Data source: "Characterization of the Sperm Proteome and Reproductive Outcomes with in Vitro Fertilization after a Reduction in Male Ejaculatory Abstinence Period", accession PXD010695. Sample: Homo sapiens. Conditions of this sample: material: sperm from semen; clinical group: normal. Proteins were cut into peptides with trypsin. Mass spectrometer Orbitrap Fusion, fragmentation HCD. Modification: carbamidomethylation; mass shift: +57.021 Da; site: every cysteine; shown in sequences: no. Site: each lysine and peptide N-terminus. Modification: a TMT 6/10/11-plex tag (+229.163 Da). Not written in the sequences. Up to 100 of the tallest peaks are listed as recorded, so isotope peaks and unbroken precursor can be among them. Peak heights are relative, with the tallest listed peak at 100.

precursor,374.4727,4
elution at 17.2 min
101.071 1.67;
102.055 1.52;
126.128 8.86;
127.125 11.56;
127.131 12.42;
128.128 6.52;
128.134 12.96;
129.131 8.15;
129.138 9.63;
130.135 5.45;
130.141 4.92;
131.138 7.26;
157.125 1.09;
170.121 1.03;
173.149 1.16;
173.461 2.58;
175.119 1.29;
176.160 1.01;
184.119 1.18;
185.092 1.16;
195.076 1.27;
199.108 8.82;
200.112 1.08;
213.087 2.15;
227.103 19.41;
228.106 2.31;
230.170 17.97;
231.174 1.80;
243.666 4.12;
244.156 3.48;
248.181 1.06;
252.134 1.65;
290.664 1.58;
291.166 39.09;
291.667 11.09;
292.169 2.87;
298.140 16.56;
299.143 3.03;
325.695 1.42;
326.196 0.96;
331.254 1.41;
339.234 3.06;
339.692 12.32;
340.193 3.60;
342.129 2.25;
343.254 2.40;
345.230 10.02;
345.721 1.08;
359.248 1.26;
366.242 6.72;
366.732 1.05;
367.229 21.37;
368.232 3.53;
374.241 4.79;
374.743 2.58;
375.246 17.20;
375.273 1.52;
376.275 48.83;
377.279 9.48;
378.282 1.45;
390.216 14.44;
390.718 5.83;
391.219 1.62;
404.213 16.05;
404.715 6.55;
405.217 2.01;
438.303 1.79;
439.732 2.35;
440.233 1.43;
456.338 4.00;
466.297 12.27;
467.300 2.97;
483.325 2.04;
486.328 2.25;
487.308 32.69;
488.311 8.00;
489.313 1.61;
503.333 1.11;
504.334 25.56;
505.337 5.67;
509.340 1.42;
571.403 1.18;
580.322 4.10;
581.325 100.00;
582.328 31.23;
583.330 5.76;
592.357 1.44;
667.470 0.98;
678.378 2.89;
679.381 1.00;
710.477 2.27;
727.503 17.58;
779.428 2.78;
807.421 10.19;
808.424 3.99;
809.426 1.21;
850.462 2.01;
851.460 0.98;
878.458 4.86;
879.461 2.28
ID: HVDPEALQK, probability 99%
Modifications: only the fixed ones
Elemental formula: C61[13C]8H113N15[15N]2O19
Theoretical neutral mass: 1493.8608 Da
Precursor error: +0.6 ppm
Bond coverage: 8 of 8
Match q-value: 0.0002
Species: Homo sapiens
Precursor neutral mass: 1493.862 Da
What each peak is: 101.071 [immonium Q]; 102.055 [immonium E]; 126.128 [tag reporter]; 127.125 [tag reporter]; 127.131 [tag reporter]; 128.128 [tag reporter]; 128.134 [tag reporter]; 129.131 [tag reporter]; 129.138 [tag reporter]; 130.135 [tag reporter]; 130.141 [tag reporter]; 131.138 [tag reporter]; 184.119 [b1++]; 185.092 [int DP-CO]; 199.108 [int PE-CO]; 200.112 [int PE-CO isotope]; 213.087 [int DP]; 227.103 [int PE]; 228.106 [int PE isotope]; 230.170 [whole tag]; 231.174 [whole tag isotope]; 244.156 [y2-NH3++]; 291.166 [b3++]; 291.667 [b3++ isotope]; 292.169 [b3++ 2nd isotope]; 298.140 [int PEA]; 299.143 [int PEA isotope]; 339.234 [a1]; 339.692 [b4++]; 340.193 [b4++ isotope]; 342.129 [int DPE]; 359.248 [y1-NH3]; 367.229 [b1]; 368.232 [b1 isotope]; 376.275 [y1]; 377.279 [y1 isotope]; 378.282 [y1 2nd isotope]; 404.213 [b5++]; 404.715 [b5++ isotope]; 405.217 [b5++ 2nd isotope]; 438.303 [a2]; 439.732 [b6++]; 440.233 [b6++ isotope]; 466.297 [b2]; 467.300 [b2 isotope]; 487.308 [y2-NH3]; 488.311 [y2-NH3 isotope]; 489.313 [y2-NH3 2nd isotope]; 504.334 [y2]; 505.337 [y2 isotope]; 581.325 [b3]; 582.328 [b3 isotope]; 583.330 [b3 2nd isotope]; 678.378 [b4]; 679.381 [b4 isotope]; 779.428 [a5]; 807.421 [b5]; 808.424 [b5 isotope]; 809.426 [b5 2nd isotope]; 850.462 [a6]; 851.460 [a6 isotope]; 878.458 [b6]; 879.461 [b6 isotope]